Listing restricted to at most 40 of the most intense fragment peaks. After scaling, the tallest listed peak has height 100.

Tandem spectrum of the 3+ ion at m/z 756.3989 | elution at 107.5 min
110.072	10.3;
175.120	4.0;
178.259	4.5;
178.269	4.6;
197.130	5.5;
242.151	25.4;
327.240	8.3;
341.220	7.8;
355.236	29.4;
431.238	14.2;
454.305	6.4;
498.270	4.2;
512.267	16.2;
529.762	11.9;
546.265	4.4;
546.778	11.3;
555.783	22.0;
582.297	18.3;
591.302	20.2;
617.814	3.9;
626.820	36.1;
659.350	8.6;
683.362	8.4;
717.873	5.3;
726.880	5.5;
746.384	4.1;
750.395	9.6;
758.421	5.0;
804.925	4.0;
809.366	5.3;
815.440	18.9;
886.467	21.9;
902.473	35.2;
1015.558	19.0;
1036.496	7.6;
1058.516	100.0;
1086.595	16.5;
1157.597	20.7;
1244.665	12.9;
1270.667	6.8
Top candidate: RLESALSEHSAALSGVLDAGGAR, 99%
Mods: none
Elemental formula: C94H159N31O34
Calculated monoisotopic mass: 2266.1666 Da
Error: +3.7 ppm
Share of listed intensity explained: 57%
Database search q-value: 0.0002
Protein: Hypothetical conserved protein (RHE_CH02340, Q2K7R6)
Taxon: Rhizobium etli
Measured neutral mass: 2266.175 Da
Fragment annotation:
mz,ion
175.12,y1
431.24,y5
546.27,y6
659.35,y7
758.42,y8
815.44,y9
902.47,y10
1015.56,y11
1086.60,y12
1244.67,y14
886.47,b8
512.27,b9^2
555.78,b10^2
591.30,b11^2
626.82,b12^2
683.36,b13^2
726.88,b14^2
804.93,b16^2
546.78,b10-18^2
582.30,b11-18^2
617.81,b12-18^2
717.87,b14-18^2
746.38,b15-18^2
750.40,precursor-18^3
110.07,imm H
Further peaks fit a co-eluting peptide: AAVIVPQTLDEAER (2+), giving b3 242.15, b4 355.24, b5 454.31, y9 1058.52, y11 1270.67

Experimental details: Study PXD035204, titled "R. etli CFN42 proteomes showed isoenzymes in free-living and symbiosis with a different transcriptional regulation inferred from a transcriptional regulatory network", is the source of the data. Source species: Rhizobium etli CFN 42. Sample details: strain: CFN42; material: bacteroids from root nodules; setting: symbiosis with Phaseolus vulgaris; time: 18 days post-inoculation. Digest: trypsin. Mass spectrometer: LTQ. Fragmentation method: HCD.